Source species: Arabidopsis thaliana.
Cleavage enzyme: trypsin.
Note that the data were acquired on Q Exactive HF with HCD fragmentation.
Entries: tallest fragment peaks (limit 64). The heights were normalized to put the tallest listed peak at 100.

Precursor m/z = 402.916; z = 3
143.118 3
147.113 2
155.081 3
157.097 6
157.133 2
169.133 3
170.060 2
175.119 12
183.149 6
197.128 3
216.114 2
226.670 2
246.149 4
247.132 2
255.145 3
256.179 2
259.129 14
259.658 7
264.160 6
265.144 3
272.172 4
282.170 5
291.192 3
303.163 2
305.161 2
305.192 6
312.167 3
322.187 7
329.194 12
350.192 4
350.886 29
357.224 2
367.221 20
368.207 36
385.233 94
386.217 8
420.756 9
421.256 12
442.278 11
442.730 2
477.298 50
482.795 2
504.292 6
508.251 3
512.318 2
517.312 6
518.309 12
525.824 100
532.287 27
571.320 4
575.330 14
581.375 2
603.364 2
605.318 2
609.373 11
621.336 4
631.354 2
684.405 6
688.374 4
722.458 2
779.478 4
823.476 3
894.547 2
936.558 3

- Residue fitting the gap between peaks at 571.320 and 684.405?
  Gap: 113.085 | Match: leucine or isoleucine (L/I) | Residue mass: 113.084

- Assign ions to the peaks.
  175.12 -> y1 +R, 272.17 -> y2 +P, 329.19 -> y3 +G, 442.28 -> y4 +I, 571.32 -> y5 +E, 684.41 -> y6 +I, 420.76 -> y7++ +R, 477.30 -> y8++ +L, 525.82 -> y9++ +P, 350.89 -> y9+++, 157.10 -> b2 +GV, 255.15 -> y2-NH3, 312.17 -> y3-NH3, 823.48 -> y7-NH3, 936.56 -> y8-NH3, 517.31 -> y9-NH3++, 512.32 -> int(LRIE), 609.37 -> int(PLRIE), 722.46 -> int(PLRIEI)

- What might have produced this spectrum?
  GVPLRIEIGPR
Confidence in the match: 99%
Competing matches: none found